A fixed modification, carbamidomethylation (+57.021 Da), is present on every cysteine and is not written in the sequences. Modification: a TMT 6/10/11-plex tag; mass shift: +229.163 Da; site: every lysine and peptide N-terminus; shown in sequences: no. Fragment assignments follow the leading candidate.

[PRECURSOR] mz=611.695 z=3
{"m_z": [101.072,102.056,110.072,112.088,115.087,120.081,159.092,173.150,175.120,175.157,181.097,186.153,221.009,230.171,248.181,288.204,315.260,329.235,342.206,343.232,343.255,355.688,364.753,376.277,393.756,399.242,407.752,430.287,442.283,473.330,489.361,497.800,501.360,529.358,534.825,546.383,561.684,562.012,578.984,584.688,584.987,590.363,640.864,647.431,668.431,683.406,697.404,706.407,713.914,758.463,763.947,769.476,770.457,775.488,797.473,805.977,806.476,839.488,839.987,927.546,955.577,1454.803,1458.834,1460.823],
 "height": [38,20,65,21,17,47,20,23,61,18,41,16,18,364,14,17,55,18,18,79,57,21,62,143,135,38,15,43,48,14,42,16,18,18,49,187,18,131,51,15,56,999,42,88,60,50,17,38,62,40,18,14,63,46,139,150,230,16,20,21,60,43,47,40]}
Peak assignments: 376.277 -> y1, 489.361 -> y2, 546.383 -> y3, 647.431 -> y4, 775.488 -> y5, 343.255 -> b1, 430.287 -> b2, 529.358 -> b3, 343.232 -> b4²⁺, 407.752 -> b5²⁺, 758.463 -> y5-NH3, 955.577 -> y7-CH4SO, 668.431 -> b4-NH3, 797.473 -> b5-NH3, 399.242 -> b5-NH3²⁺, 315.260 -> a1, 501.360 -> a3, 590.363 -> prec-CH4SO³⁺, 101.072 -> immonium Q, 102.056 -> immonium E, 112.088 -> immonium R-NH3, 230.171 -> tag ion
Hits: {"ISVREPM(ox)QTGIK": "near certain"}
Theoretical neutral mass: 1832.0595 Da | Bonds covered: 10 of 11 | Protein's organism: Mus musculus | Order not fixed by the main ion series: P6-M7

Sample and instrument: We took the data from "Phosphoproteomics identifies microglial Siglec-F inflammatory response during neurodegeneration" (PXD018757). organism=Mus musculus. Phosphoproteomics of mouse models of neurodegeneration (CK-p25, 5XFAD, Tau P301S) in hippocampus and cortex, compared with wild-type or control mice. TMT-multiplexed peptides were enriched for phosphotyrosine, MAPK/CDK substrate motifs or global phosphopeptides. Proteolytic enzyme: trypsin. Fragmentation = HCD.